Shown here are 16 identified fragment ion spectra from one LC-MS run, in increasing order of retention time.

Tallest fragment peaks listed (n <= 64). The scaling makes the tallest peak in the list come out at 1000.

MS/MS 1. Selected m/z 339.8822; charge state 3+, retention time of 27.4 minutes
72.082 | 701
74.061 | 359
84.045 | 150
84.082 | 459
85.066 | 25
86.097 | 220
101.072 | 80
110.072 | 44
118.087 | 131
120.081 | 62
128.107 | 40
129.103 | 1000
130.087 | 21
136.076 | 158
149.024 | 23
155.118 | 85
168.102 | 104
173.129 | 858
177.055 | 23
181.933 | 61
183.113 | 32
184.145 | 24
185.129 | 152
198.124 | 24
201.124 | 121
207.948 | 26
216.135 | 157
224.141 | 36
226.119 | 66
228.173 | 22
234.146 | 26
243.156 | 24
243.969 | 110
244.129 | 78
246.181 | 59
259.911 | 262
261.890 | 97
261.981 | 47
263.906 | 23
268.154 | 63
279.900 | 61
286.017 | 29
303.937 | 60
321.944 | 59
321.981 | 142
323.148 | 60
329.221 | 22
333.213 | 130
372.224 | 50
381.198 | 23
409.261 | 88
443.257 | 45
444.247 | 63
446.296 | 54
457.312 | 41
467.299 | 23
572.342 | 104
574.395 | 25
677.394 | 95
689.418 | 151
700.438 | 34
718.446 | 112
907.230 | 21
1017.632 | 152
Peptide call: TVKDKLSKV
Confidence: 99%
Runners-up: none found
Mods: none; Bond coverage: 7 of 8; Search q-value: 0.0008
Peak labels: 173.13 a2, 72.08 immonium V, 84.08 immonium K-NH3, 74.06 a1, 86.10 immonium L/I, 216.14 int SK, 1017.63 precursor, 689.42 y6, 118.09 y1, 333.21 y3, 201.12 b2, 572.34 b5, 409.26 y7++, 244.13 int KD, 444.25 b4, 246.18 y2, 446.30 y4, 372.22 int KDK, 457.31 int KLSK, 183.11 b2-H2O, 574.40 y5, 198.12 int SK-H2O, 329.22 b3, 228.17 y2-H2O

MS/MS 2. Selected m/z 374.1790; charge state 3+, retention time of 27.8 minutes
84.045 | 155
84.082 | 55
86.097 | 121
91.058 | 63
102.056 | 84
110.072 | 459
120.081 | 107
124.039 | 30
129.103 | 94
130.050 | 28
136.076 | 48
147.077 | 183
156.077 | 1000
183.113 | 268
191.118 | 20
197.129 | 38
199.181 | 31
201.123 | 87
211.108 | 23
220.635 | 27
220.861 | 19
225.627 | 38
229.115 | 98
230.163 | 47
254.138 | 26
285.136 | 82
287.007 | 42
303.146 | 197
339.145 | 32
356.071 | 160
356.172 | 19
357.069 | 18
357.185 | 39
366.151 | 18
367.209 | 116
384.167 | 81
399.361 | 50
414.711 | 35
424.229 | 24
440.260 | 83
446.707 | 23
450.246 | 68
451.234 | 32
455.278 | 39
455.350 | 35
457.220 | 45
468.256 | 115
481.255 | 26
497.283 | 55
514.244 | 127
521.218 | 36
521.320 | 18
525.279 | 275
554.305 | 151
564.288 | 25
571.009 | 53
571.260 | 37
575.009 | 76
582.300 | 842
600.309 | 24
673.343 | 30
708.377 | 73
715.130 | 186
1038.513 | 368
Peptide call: EVRTGGM(+15.99)AFH
Confidence: 90%
Runners-up: none found
Mods: oxidation on M7; Bond coverage: 4 of 9; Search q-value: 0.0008
Peak labels: 156.08 y1, 582.30 b6-H2O, 110.07 immonium H, 525.28 b5-H2O, 303.15 y2, 84.05 immonium E-H2O, 514.24 y5-CH4SO, 367.21 b3-H2O, 468.26 b4-H2O, 120.08 immonium F, 229.12 b2, 201.12 a2, 102.06 a1, 285.14 y2-H2O, 457.22 y4-CH4SO, 571.26 y6-CH4SO, 521.22 y4, 414.71 y8-CH4SO++, 600.31 b6, 446.71 y8++, 211.11 b2-H2O, 356.17 y3-H2O, 366.15 int M(+15.99)AF

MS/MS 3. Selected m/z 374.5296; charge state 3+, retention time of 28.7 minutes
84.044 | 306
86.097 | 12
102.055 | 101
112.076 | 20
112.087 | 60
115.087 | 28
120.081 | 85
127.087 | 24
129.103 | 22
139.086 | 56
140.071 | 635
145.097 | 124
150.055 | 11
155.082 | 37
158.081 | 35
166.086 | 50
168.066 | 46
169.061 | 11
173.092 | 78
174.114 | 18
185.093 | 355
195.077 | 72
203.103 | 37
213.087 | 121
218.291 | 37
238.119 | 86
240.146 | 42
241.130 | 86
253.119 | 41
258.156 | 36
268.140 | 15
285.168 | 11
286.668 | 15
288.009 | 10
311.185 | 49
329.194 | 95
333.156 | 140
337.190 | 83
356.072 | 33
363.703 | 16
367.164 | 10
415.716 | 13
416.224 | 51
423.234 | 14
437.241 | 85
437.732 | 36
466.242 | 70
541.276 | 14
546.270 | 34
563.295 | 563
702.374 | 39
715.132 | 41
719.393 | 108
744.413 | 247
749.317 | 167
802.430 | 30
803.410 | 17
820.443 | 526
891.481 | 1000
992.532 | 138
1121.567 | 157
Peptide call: ETATRPGRSF
Confidence: 99%
Runners-up: none found
Mods: none; Bond coverage: 8 of 9; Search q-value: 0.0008
Peak labels: 891.48 y8, 563.30 y5, 820.44 y7, 84.04 immonium E-H2O, 1121.57 precursor, 992.53 y9, 145.10 int TA-CO, 213.09 b2-H2O, 719.39 y6, 102.06 a1, 329.19 int ATR, 437.24 y8-H2O++, 120.08 immonium F, 173.09 int TA, 466.24 y4, 112.09 immonium R-NH3, 166.09 y1, 311.19 int RPG, 240.15 int TR-H2O, 253.12 y2, 702.37 y6-NH3, 203.10 a2, 155.08 int PG, 258.16 int TR, 437.73 y8-NH3++, 546.27 y5-NH3, 802.43 y7-H2O, 127.09 int PG-CO, 803.41 y7-NH3, 541.28 b5-H2O

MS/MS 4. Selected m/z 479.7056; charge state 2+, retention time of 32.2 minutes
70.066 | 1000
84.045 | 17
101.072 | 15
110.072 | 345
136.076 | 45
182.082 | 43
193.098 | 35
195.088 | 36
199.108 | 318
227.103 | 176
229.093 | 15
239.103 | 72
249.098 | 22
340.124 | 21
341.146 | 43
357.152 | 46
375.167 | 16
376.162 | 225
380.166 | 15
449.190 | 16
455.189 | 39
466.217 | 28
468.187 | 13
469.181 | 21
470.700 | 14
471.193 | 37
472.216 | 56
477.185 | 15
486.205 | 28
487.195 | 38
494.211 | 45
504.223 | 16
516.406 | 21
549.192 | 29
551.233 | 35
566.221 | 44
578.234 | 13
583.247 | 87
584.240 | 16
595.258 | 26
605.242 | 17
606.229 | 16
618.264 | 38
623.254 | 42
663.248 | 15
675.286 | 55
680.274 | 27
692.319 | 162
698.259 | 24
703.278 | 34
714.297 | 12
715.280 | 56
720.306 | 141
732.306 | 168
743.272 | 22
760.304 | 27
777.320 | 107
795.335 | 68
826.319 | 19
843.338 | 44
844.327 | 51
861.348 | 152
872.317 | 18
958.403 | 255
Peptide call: PENNQHGY
Confidence: 99%
Runners-up: none found
Mods: none; Bond coverage: 7 of 7; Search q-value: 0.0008
Peak labels: 70.07 immonium P, 110.07 immonium H, 199.11 a2, 958.40 precursor, 376.16 y3, 227.10 b2, 732.31 y6, 861.35 y7, 720.31 b6, 777.32 b7, 583.25 b5, 239.10 y2, 715.28 y6-NH3, 844.33 y7-NH3, 357.15 int NNQ, 136.08 immonium Y, 494.21 int NNQH, 843.34 y7-H2O, 566.22 b5-NH3, 341.15 b3, 182.08 y1, 455.19 b4, 487.20 y4-NH3, 618.26 y5, 471.19 precursor-NH3++, 195.09 int HG, 703.28 b6-NH3, 760.30 b7-NH3, 84.05 immonium E-H2O, 504.22 y4, 380.17 b7-H2O++, 229.09 int NN, 101.07 immonium Q, 470.70 precursor-H2O++

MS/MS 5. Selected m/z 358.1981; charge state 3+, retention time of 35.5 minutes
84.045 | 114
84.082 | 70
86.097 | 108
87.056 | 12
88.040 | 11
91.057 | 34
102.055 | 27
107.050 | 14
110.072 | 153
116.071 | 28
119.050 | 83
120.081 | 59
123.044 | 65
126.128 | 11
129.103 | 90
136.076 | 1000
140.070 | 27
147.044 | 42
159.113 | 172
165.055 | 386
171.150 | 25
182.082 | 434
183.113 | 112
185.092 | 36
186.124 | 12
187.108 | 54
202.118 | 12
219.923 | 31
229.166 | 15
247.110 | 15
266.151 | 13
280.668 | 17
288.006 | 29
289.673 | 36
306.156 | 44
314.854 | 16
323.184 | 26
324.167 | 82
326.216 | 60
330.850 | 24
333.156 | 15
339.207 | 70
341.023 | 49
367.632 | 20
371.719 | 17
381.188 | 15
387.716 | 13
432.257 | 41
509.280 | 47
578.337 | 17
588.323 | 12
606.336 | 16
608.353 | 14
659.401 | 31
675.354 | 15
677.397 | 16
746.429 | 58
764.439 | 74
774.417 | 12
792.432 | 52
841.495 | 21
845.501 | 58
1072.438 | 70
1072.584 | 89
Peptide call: SVHGKPSVVY
Confidence: 99%
Runners-up: none found
Mods: none; Bond coverage: 7 of 9; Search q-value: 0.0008
Peak labels: 136.08 immonium Y, 182.08 y1, 159.11 a2, 110.07 immonium H, 1072.58 precursor, 324.17 b3, 764.44 a8, 84.08 immonium K-NH3, 187.11 b2, 792.43 b8, 509.28 b5, 306.16 b3-H2O, 185.09 int PS, 323.18 int HGK, 578.34 a6, 606.34 b6, 381.19 b4, 675.35 b7-H2O, 387.72 b8-H2O++, 774.42 b8-H2O, 186.12 int GK, 588.32 b6-H2O

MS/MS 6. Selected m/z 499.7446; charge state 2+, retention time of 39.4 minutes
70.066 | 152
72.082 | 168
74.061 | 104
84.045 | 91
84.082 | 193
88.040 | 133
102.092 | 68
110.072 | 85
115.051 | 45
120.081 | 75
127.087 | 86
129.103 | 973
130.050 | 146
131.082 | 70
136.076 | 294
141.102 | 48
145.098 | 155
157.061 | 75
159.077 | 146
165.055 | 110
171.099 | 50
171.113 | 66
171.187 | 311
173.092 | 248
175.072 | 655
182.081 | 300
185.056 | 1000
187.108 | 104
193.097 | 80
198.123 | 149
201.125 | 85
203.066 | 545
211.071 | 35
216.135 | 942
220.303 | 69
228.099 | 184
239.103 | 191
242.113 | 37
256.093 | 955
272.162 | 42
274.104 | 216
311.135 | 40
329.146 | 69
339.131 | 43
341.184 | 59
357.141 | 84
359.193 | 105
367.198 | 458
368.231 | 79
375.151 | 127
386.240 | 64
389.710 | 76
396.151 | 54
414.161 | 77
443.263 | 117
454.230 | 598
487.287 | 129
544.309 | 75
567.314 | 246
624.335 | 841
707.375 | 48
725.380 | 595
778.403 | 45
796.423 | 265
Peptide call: DSATGLSKGY
Confidence: 99%
Runners-up: none found
Mods: none; Bond coverage: 8 of 9; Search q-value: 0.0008
Peak labels: 185.06 b2-H2O, 256.09 b3-H2O, 216.14 int SK, 624.34 y6, 175.07 a2, 454.23 y4, 725.38 y7, 203.07 b2, 367.20 y3, 182.08 y1, 136.08 immonium Y, 796.42 y8, 173.09 int AT, 567.31 y5, 274.10 b3, 84.08 immonium K-NH3, 239.10 y2, 145.10 int AT-CO, 198.12 int SK-H2O, 159.08 int SA, 88.04 a1, 375.15 b4, 359.19 int TGLS, 74.06 immonium T, 201.13 int LS, 357.14 b4-H2O, 414.16 b5-H2O, 389.71 y8-H2O++, 131.08 int SA-CO, 171.11 int GL, 386.24 int GLSK, 707.38 y7-H2O, 778.40 y8-H2O, 272.16 int TGL

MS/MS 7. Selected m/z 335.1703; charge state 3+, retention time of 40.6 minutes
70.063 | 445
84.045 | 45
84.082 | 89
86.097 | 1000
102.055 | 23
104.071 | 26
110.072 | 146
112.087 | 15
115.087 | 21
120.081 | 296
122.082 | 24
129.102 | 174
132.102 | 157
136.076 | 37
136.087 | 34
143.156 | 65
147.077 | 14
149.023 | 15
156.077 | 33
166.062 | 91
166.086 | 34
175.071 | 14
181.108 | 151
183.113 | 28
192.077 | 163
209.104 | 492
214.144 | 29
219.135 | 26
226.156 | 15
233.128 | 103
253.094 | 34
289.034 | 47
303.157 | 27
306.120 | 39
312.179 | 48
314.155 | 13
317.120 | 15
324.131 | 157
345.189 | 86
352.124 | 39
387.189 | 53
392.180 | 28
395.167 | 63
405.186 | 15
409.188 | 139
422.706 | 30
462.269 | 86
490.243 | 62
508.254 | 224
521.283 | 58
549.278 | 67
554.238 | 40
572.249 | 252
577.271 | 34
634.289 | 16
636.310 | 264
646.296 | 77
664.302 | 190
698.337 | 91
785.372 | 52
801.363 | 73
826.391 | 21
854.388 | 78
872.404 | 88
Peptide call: AHDAFRSSL
Confidence: 99%
Runners-up: none found
Mods: none; Bond coverage: 7 of 8; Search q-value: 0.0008
Peak labels: 86.10 immonium L/I, 209.10 b2, 120.08 immonium F, 132.10 y1, 324.13 b3, 181.11 a2, 110.07 immonium H, 698.34 b6, 872.40 b8, 462.27 y4, 854.39 b8-H2O, 395.17 b4, 490.24 int DAFR, 785.37 b7, 306.12 b3-H2O, 253.09 int HD, 219.14 y2, 112.09 immonium R-NH3, 175.07 int SS, 147.08 int SS-CO

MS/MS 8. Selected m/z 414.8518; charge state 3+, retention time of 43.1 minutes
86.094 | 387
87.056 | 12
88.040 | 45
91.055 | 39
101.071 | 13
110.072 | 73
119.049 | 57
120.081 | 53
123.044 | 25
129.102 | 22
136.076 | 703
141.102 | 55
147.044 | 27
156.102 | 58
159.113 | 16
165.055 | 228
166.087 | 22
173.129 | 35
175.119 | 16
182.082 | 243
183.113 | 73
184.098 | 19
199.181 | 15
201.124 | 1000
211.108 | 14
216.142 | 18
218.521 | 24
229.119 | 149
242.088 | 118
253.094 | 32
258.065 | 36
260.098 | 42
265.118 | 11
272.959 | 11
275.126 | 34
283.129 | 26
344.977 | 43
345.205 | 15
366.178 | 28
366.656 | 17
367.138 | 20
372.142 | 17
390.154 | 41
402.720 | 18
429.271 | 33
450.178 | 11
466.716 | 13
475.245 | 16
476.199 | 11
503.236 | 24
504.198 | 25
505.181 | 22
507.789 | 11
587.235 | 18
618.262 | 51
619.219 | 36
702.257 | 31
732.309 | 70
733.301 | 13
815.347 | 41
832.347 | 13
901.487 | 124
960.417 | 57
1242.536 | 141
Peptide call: DIIDHHDNTY
Confidence: 90%
Runners-up: none found
Mods: none; Bond coverage: 4 of 9; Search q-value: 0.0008
Peak labels: 201.12 a2, 136.08 immonium Y, 182.08 y1, 229.12 b2, 1242.54 precursor, 110.07 immonium H, 960.42 b8, 88.04 a1, 390.15 int DHH, 275.13 int HH, 253.09 int DH, 366.18 b6++, 283.13 y2, 504.20 int HHDN, 503.24 int IDHH, 505.18 int DHHD, 367.14 int HDN, 211.11 b2-H2O, 87.06 immonium N, 265.12 y2-H2O

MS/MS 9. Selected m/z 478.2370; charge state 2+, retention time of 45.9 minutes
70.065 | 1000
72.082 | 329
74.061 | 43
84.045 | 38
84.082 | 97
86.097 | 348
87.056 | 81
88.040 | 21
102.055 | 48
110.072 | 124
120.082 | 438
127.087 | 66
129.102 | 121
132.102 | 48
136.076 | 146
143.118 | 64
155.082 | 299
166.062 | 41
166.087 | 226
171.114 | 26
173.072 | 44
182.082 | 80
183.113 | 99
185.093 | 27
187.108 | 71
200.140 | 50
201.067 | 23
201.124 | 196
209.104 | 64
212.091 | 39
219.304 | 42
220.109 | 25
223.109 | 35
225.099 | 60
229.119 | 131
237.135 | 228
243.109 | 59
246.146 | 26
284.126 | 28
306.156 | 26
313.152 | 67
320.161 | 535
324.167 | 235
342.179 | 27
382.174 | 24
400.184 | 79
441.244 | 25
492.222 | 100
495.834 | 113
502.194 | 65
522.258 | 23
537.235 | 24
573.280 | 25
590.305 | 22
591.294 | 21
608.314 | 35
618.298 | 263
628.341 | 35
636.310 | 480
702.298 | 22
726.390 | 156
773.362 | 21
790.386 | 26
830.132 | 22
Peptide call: VHSPTNPGF
Confidence: 99%
Runners-up: none found
Mods: none; Bond coverage: 5 of 8; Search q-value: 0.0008
Peak labels: 70.07 immonium P, 320.16 y3, 636.31 b6, 120.08 immonium F, 72.08 immonium V, 155.08 int PG, 618.30 b6-H2O, 324.17 b3, 237.14 b2, 166.09 y1, 110.07 immonium H, 87.06 immonium N, 400.18 int SPTN, 313.15 int PTN, 127.09 int PG-CO, 225.10 int HS, 74.06 immonium T, 223.11 y2, 608.31 a6, 185.09 int SP, 790.39 b8, 306.16 b3-H2O, 773.36 b8-NH3

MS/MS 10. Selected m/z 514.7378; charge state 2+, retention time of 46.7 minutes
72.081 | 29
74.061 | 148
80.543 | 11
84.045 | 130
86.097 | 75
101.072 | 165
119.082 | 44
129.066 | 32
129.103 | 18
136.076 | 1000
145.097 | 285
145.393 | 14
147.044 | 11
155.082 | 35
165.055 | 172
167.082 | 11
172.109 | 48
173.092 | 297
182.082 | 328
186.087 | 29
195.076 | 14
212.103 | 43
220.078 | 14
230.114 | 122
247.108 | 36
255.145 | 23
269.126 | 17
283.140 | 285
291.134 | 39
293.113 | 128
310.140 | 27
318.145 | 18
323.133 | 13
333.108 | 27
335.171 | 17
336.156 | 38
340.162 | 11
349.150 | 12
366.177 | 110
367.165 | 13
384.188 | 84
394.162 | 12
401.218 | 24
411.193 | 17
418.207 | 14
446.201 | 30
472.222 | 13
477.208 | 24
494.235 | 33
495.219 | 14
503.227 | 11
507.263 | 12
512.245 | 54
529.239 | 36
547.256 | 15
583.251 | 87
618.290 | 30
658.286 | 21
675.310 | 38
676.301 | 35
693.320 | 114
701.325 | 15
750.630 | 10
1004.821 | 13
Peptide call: TAYPGQTQY
Confidence: 99%
Runners-up: none found
Mods: none; Bond coverage: 5 of 8; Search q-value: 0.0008
Peak labels: 136.08 immonium Y, 182.08 y1, 173.09 b2, 145.10 a2, 283.14 int PGQ, 101.07 immonium Q, 74.06 a1, 84.05 immonium Q-NH3, 293.11 y2-NH3, 230.11 int QT, 693.32 y6, 384.19 int PGQT, 512.25 int PGQTQ, 212.10 int QT-H2O, 336.16 b3, 675.31 y6-H2O, 676.30 y6-NH3, 155.08 b2-H2O, 618.29 b6, 446.20 int YPGQ, 186.09 int GQ, 310.14 y2, 318.15 b3-H2O, 411.19 y3, 701.33 b7-H2O, 472.22 b5-H2O, 394.16 y3-NH3

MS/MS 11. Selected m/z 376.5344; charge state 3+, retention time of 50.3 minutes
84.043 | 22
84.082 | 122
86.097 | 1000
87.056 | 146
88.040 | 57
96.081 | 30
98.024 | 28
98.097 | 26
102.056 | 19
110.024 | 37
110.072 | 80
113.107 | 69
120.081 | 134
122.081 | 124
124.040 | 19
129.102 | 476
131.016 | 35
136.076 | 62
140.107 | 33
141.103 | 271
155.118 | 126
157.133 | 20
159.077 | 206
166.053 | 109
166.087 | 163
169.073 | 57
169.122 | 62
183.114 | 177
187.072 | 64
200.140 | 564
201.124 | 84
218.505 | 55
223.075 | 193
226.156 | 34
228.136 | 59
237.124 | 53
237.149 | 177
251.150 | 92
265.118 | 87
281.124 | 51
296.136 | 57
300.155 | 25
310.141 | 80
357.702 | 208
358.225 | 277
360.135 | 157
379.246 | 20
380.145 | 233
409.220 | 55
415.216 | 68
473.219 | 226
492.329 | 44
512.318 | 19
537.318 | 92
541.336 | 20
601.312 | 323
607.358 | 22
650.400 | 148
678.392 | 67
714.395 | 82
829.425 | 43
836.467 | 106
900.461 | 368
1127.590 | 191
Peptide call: NIADIKIHGM(+15.99)
Confidence: 99%
Runners-up: none found
Mods: oxidation on M10; Bond coverage: 8 of 9; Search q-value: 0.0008
Peak labels: 86.10 immonium L/I, 200.14 a2, 900.46 y8, 601.31 y5, 473.22 y4, 357.70 y6++, 159.08 y2-CH4SO, 223.08 y2, 1127.59 precursor, 360.14 y3, 650.40 y6-CH4SO, 87.06 a1, 84.08 immonium K-NH3, 166.05 y1, 836.47 y8-CH4SO, 537.32 y5-CH4SO, 251.15 int IH, 714.40 y6, 110.07 immonium H, 415.22 y7++, 187.07 int AD, 228.14 b2, 296.14 y3-CH4SO, 88.04 immonium D, 409.22 y4-CH4SO, 492.33 int IKIH, 829.43 y7, 300.16 int IAD, 379.25 int KIH, 102.06 y1-CH4SO

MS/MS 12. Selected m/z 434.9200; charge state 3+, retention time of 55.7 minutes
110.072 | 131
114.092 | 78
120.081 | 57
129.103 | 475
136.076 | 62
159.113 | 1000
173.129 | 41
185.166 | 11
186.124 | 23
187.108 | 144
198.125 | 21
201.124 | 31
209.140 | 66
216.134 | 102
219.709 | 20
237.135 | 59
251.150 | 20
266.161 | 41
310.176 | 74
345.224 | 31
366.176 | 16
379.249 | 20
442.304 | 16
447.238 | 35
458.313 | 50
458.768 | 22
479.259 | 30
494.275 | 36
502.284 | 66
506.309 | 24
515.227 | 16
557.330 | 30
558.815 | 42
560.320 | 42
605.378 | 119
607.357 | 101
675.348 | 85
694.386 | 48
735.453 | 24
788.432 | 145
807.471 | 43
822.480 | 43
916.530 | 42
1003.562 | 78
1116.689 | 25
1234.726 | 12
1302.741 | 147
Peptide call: SVISKIDLHKY
Confidence: 99%
Runners-up: none found
Mods: none; Bond coverage: 8 of 10; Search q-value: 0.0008
Peak labels: 159.11 a2, 1302.74 precursor, 788.43 y6, 187.11 b2, 110.07 immonium H, 216.13 int SK, 675.35 y5, 1003.56 y8, 310.18 y2, 502.28 y8++, 136.08 immonium Y, 916.53 y7, 560.32 y4, 173.13 int IS-CO, 266.16 int HK, 494.28 int DLHK, 447.24 y3, 201.12 int IS, 458.77 y7++, 198.13 int SK-H2O, 251.15 int LH, 379.25 int LHK, 366.18 int DLH, 442.30 int ISKI
Another precursor seems to contribute: HVYDGKFLARV, 3+, precursor 435.58. Ions: 237.14 b2, 345.22 y3, 458.31 y4, 515.23 b4, 605.38 y5

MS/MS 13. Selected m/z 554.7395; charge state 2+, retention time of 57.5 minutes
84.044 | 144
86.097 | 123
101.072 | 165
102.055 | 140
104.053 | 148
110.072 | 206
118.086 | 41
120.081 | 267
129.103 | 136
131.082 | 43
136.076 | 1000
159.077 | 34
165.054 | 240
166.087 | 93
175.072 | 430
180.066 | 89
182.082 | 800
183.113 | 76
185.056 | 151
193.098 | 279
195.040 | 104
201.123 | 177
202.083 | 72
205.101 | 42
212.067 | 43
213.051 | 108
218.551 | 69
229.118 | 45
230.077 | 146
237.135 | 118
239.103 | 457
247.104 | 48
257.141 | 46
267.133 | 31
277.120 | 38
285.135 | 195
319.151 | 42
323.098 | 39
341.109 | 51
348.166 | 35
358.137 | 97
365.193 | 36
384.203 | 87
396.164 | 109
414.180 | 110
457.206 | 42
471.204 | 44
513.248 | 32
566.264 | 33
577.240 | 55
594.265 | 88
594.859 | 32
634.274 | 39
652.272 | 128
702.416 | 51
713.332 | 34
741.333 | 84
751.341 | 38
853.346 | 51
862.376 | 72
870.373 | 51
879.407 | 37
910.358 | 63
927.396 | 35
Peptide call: DNQVHFEGY
Confidence: 99%
Runners-up: none found
Mods: none; Bond coverage: 7 of 8; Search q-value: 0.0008
Peak labels: 136.08 immonium Y, 182.08 y1, 239.10 y2, 120.08 immonium F, 110.07 immonium H, 285.14 int HF, 101.07 immonium Q, 230.08 b2, 84.04 immonium E-H2O, 102.06 immonium E, 652.27 y5, 237.14 int VH, 414.18 int HFE, 213.05 b2-NH3, 358.14 b3, 594.27 b5, 384.20 int VHF, 741.33 b6, 202.08 a2, 862.38 y7-NH3, 577.24 b5-NH3, 341.11 b3-NH3, 870.37 b7, 853.35 b7-NH3, 257.14 int HF-CO, 212.07 b2-H2O, 457.21 b4, 277.12 int FE, 751.34 y6, 879.41 y7, 365.19 int QVH, 927.40 b8, 513.25 int VHFE

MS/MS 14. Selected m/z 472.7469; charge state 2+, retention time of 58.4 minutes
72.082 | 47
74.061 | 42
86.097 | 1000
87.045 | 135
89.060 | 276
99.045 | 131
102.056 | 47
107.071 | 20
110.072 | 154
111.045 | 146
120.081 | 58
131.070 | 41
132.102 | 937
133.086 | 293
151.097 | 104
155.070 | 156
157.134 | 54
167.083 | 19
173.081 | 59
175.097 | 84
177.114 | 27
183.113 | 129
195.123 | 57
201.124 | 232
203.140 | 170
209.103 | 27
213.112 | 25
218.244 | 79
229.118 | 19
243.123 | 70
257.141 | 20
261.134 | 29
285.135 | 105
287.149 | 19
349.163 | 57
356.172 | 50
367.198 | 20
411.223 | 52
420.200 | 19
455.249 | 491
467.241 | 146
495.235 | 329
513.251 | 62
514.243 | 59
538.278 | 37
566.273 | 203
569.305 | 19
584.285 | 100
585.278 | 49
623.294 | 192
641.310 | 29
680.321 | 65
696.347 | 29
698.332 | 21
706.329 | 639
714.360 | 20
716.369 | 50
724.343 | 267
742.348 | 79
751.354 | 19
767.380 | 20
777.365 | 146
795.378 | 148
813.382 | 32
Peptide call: EVFHAGTAL
Confidence: 99%
Runners-up: none found
Mods: none; Bond coverage: 7 of 8; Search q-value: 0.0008
Peak labels: 86.10 immonium L/I, 132.10 y1, 495.24 b4-H2O, 724.34 b7-H2O, 201.12 a2, 566.27 b5-H2O, 623.29 b6-H2O, 203.14 y2, 110.07 immonium H, 795.38 b8-H2O, 285.14 int FH, 584.29 b5, 742.35 b7, 513.25 b4, 120.08 immonium F, 716.37 y7, 356.17 int FHA, 72.08 immonium V, 102.06 a1, 74.06 immonium T, 813.38 b8, 641.31 b6, 209.10 int HA, 714.36 a7, 257.14 int FH-CO, 229.12 b2, 569.31 y6

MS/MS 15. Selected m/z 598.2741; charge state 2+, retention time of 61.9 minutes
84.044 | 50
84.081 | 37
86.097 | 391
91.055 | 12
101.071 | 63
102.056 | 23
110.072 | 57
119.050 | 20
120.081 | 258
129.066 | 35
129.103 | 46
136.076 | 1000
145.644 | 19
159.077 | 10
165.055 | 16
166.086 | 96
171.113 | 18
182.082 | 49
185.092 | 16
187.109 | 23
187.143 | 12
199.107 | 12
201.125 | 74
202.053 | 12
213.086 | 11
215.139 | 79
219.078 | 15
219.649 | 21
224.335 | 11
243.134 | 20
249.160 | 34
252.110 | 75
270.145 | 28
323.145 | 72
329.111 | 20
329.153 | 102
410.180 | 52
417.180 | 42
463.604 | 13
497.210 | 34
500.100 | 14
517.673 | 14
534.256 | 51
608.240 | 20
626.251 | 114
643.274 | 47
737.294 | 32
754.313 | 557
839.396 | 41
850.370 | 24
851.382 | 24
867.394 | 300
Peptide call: NHASSEQLYF
Confidence: 99%
Runners-up: none found
Mods: none; Bond coverage: 8 of 9; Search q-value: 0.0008
Peak labels: 136.08 immonium Y, 754.31 b7, 86.10 immonium L/I, 867.39 b8, 120.08 immonium F, 626.25 b6, 329.15 y2, 166.09 y1, 252.11 b2, 323.15 b3, 101.07 immonium Q, 110.07 immonium H, 410.18 b4, 534.26 int EQLY, 84.04 immonium E-H2O, 839.40 a8, 497.21 b5, 737.29 b7-NH3, 850.37 b8-NH3, 102.06 immonium E, 608.24 b6-H2O, 159.08 int AS

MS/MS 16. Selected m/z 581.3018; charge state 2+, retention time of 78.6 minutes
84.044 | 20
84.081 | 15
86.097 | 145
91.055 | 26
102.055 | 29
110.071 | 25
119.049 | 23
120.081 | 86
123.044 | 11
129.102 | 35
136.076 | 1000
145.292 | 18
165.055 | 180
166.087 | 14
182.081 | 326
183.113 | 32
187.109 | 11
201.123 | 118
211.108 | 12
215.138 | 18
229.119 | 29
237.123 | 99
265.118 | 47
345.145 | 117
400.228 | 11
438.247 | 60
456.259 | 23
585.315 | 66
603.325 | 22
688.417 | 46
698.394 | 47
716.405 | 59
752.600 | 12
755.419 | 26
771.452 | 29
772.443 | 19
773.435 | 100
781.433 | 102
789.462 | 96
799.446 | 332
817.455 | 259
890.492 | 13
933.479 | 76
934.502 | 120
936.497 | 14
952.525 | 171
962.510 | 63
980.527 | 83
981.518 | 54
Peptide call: EVARFLTYY
Confidence: 99%
Runners-up: none found
Mods: none; Bond coverage: 6 of 8; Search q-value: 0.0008
Peak labels: 136.08 immonium Y, 799.45 b7-H2O, 182.08 y1, 817.46 b7, 952.53 a8, 86.10 immonium L/I, 201.12 a2, 345.15 y2, 237.12 int TY-CO, 789.46 a7, 120.08 immonium F, 980.53 b8, 933.48 y7, 585.32 b5-H2O, 962.51 b8-H2O, 438.25 b4-H2O, 716.41 b6, 698.39 b6-H2O, 265.12 int TY, 688.42 a6, 229.12 b2, 102.06 a1, 456.26 b4, 603.33 b5, 84.04 immonium E-H2O, 215.14 int LT, 211.11 b2-H2O, 400.23 b7-H2O++

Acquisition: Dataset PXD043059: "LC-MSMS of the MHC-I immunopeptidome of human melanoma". Material from Homo sapiens was analysed. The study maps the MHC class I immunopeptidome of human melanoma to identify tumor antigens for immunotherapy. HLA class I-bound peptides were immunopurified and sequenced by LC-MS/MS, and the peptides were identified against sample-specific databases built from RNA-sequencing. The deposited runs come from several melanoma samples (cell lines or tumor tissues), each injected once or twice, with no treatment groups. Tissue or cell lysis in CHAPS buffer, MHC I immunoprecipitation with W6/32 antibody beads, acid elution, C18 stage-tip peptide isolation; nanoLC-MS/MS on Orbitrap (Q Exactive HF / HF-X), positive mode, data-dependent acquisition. Recorded for this sample: extract: MHC class I immunoprecipitated peptides. There was no protease digestion in this experiment.